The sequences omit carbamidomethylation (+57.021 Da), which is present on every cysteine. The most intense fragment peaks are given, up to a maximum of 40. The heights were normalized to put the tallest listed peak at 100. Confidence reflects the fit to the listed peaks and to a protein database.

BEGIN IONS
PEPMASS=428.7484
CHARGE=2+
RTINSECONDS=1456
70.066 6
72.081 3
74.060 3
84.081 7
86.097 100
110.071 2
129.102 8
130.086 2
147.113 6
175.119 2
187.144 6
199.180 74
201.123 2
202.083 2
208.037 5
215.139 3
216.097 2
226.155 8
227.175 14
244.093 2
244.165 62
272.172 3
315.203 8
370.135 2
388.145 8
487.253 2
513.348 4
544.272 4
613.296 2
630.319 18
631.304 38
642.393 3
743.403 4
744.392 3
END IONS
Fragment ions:
147.113: y1+
315.203: y3+
630.319: y6+
743.403: y7+
227.175: b2+
129.102: y1-H2O+
130.086: y1-NH3+
201.123: y2-NH3+
613.296: y6-NH3+
199.180: a2+
202.083: internal SN
70.066: imm P
84.081: imm K-NH3
86.097: imm L/I
Call: LLSNNPAK (95%)
PTMs: none | Elemental formula: C37H65N11O12 | Calculated mass: 855.4814 Da | Precursor neutral mass: 855.482 Da | Residues whose order the peaks leave open: S3-N5, P6-A7
Further peaks fit a co-eluting peptide: LISGAGDPK (2+), giving y2+ 244.165, y5+ 487.253, y6+ 544.272, y7+ 631.304, y8+ 744.392

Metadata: The biological source of the sample is Amycolatopsis mediterranei S699. Conditions of this sample: material: cells. The proteins had been digested by trypsin. The instrument in this experiment was Q Exactive.